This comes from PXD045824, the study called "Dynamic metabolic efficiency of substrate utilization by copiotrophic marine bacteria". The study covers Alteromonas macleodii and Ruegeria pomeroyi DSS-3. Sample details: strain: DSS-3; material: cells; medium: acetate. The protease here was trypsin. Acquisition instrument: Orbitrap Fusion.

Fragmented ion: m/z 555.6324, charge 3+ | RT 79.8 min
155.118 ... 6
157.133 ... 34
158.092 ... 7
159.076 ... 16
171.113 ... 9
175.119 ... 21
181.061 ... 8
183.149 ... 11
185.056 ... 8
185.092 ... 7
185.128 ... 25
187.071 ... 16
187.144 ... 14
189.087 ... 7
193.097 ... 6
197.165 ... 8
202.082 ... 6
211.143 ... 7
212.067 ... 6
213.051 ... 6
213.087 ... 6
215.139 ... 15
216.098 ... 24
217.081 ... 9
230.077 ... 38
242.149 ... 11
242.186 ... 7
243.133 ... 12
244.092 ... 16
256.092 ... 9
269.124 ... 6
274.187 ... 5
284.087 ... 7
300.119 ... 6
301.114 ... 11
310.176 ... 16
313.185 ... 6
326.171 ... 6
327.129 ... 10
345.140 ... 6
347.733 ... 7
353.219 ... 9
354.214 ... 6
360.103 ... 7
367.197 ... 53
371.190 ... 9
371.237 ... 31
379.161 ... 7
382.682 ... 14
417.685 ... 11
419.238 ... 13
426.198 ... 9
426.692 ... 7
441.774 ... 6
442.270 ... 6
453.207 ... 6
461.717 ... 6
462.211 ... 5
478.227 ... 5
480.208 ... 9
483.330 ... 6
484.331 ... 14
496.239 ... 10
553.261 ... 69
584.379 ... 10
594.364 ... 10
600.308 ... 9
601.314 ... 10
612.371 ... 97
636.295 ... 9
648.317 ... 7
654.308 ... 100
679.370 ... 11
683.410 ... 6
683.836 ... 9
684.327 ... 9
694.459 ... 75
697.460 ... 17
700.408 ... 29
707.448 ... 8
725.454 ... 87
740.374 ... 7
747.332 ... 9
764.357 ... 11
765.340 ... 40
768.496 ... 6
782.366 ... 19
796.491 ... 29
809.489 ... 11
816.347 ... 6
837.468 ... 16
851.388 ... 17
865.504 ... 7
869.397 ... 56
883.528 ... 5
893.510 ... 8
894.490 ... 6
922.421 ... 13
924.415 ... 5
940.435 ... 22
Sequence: KLELAGLASQTGEGYK
Reliability: firm
Also possible: none
PTMs: none | Elemental formula: C73H121N19O25 | Error: -1.6 ppm | Backbone bonds with an ion: 10 of 15 | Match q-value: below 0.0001 | Protein's organism: Ruegeria pomeroyi
Matched peaks: [(654.308, "y6"), (612.371, "b6"), (725.454, "b7"), (553.261, "y5"), (869.397, "y8"), (367.197, "y3"), (765.340, "y7-NH3"), (157.133, "internal LA-CO"), (796.491, "b8"), (185.128, "internal LA"), (216.098, "internal SQ"), (940.435, "y9"), (782.366, "y7"), (697.460, "a7"), (851.388, "y8-H2O"), (310.176, "y2"), (187.071, "internal GE"), (244.092, "internal GEG"), (159.076, "internal AS"), (215.139, "internal LE-CO"), (382.682, "y7-H2O 2+"), (922.421, "y9-H2O"), (243.133, "internal LE"), (764.357, "y7-H2O"), (242.149, "internal LAG"), (584.379, "a6"), (496.239, "y4"), (594.364, "b6-H2O"), (171.113, "internal GL"), (371.190, "internal ELAG"), (426.198, "y8-H2O 2+"), (353.219, "b3-H2O"), (636.295, "y6-H2O"), (707.448, "b7-H2O"), (426.692, "y8-NH3 2+"), (242.186, "b2"), (865.504, "b9-H2O"), (768.496, "a8"), (461.717, "y9-H2O 2+"), (345.140, "internal TGEG"), (313.185, "internal AGLA"), (442.270, "b9 2+"), (462.211, "y9-NH3 2+"), (478.227, "y4-H2O"), (883.528, "b9")]